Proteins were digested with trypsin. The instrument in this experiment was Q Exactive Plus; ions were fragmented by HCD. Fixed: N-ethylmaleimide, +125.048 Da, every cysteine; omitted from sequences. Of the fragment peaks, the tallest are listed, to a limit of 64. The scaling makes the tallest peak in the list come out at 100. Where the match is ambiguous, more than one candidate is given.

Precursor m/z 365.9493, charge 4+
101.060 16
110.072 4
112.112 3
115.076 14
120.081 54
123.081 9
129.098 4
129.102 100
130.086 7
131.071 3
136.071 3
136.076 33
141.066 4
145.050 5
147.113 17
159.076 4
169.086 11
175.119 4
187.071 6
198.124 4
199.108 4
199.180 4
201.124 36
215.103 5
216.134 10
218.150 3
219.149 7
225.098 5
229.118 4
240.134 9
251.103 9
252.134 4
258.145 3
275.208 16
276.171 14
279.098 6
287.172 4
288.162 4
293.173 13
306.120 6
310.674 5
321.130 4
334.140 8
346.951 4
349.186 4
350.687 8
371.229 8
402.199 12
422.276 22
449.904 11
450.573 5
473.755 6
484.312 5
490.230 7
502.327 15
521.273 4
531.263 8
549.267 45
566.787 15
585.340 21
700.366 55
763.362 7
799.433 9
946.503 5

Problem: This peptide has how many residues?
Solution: The peptide is 12 residues long.

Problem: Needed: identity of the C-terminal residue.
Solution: K, that is, lysine.

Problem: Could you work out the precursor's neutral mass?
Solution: First m/z − 1.00728, then × 4: 1459.768 Da.

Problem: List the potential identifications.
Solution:
  ISKADFVDYFKK [0.99]

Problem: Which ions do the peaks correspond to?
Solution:
120.081  Imm-F
129.102  y(1)-H2O
130.086  y(1)-NH3
136.076  Imm-Y
147.113  y(1)
159.076  internal AD-CO
187.071  internal AD
198.124  internal SK-H2O
201.124  b(2)
215.103  internal VD
216.134  internal SK
251.103  internal DY-CO
258.145  b(5)++
275.208  y(2)
276.171  internal FK
279.098  internal DY
287.172  internal SKA
293.173  y(4)++
334.140  internal ADF
350.687  y(5)++
402.199  internal SKAD
422.276  y(3)
449.904  y(11)+++
473.755  y(7)++
531.263  y(8)++
566.787  y(9)++
585.340  y(4)
700.366  y(5)
799.433  y(6)
946.503  y(7)

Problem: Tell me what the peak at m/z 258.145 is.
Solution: It is b(5)++ at m/z 258.145: the first 5 residues (ISKAD), charge 2+.

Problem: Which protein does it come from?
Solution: Insulin-degrading enzyme (Ide, P22817), residues 905 to 916.

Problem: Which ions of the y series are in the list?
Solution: y1, y2, y3, y4, y5, y6, y7, y8, y9 and y11.